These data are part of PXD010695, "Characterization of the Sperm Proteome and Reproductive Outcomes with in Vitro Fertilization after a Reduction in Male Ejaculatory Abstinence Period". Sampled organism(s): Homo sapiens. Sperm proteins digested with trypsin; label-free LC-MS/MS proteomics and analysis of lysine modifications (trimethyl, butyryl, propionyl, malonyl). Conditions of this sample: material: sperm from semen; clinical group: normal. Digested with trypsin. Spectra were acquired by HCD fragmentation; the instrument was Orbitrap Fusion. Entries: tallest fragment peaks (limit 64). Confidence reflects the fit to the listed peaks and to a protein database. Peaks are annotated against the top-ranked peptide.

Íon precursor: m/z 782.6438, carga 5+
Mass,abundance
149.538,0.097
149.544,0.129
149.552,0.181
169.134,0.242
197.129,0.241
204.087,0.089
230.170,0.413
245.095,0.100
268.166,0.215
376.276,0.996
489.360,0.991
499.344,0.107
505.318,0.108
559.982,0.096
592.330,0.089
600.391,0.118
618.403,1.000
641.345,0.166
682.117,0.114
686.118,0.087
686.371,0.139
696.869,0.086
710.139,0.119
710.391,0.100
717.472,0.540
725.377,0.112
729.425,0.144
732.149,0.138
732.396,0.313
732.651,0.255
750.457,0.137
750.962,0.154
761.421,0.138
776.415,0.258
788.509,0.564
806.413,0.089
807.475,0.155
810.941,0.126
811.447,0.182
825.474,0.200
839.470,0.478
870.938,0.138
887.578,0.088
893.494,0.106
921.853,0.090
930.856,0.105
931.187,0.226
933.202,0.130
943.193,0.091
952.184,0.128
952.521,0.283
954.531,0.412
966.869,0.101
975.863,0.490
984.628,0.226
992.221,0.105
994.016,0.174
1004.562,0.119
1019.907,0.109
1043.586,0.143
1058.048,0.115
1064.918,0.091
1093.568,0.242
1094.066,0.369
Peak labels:
y3 618.403
y1 376.276
y2 489.360
y5 788.509
y4 717.472
b23+++ 975.863
b14++ 839.470
cleaved tag 230.170
b22+++ M+1 952.521
int. VP-CO 169.134
int. VP 197.129
y7 984.628
int. APV 268.166
b16+++ 641.345
b12++ 761.421
b22+++ 952.184
y3-H2O 600.391
b3 499.344
int. PM[Oxidation] 245.095
b14+++ 559.982
b26+++ 1064.918
b15+++ 592.330
y6 887.578
Proposed sequence: [TMT6plex]-AVVLM[Oxidation]SHLGRPDGVPM[Oxidation]PDK[TMT6plex]YSLAPVAVELK[TMT6plex]
Confidence in the match: very likely, 90%
PTMs: a TMT 6/10/11-plex tag on the N-terminus, oxidation on M5, oxidation on M16, a TMT 6/10/11-plex tag on K19 and a TMT 6/10/11-plex tag on K30 | Molecular formula: C168[13C]12H297N40[15N]3O48S2 | Bonds covered: 13 of 29 | Protein match: Phosphoglycerate kinase 2 (PGK2, P07205) | Residues: 57-86 | Neutral mass: 3908.183 Da